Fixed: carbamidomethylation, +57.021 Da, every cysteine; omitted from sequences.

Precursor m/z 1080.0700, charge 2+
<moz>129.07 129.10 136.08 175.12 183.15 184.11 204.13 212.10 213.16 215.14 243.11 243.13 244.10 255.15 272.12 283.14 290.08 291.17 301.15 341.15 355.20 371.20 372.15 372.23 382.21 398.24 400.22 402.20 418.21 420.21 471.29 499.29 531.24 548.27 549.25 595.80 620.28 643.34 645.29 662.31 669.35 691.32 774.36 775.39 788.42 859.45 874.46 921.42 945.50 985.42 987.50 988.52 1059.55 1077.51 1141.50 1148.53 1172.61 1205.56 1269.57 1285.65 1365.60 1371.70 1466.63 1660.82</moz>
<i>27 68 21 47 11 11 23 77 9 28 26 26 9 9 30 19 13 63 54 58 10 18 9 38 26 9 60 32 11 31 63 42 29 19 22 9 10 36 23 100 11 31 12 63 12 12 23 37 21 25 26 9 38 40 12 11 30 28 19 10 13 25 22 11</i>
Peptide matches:
1. KGDVVSTTAQINAVINQESGK	99%
Formula: C90H155N27O34
Share of listed intensity explained: 63%
Backbone bonds with an ion: 15 of 20
Protein match: Fatty acid synthase subunit beta (cel-2, V5IMJ4)
Protein positions: 1392-1412
Protein's organism: Neurospora crassa
Residues whose order the peaks leave open: K1-D3, S6-T8, G20-K21
Labelled peaks:
- y1-H2O, 129.10
- y2, 204.13
- internal-VI, 213.16
- internal-NQ, 243.11
- internal-GDV, 272.12
- b3-H2O, 283.14
- y3, 291.17
- b3, 301.15
- internal-GDVV, 371.20
- internal-NQE, 372.15
- a4, 372.23
- b4-H2O, 382.21
- internal-INAV, 398.24
- b4, 400.22
- y4-H2O, 402.20
- y4, 420.21
- a5, 471.29
- b5, 499.29
- y5-NH3, 531.24
- y5, 548.27
- b13^2, 643.34
- y6-NH3, 645.29
- y6, 662.31
- b7-H2O, 669.35
- y7, 775.39
- b8, 788.42
- b9, 859.45
- y8, 874.46
- y9, 945.50
- b10, 987.50
- y10, 1059.55
- y11, 1172.61
- b13, 1285.65
- y13, 1371.70
- y16, 1660.82

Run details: The sample was sourced from Neurospora crassa. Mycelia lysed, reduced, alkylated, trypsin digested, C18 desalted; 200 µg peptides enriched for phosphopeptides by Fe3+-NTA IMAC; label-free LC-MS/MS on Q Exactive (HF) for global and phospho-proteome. Sample conditions: strain: FGSC 2489; genotype: wild type; medium: Vogel's salts, pre-grown on 2% sucrose; treatment: D-galacturonic acid + L-rhamnose; dose: 1 mM each; time: 2 minute. Digestion protease: trypsin.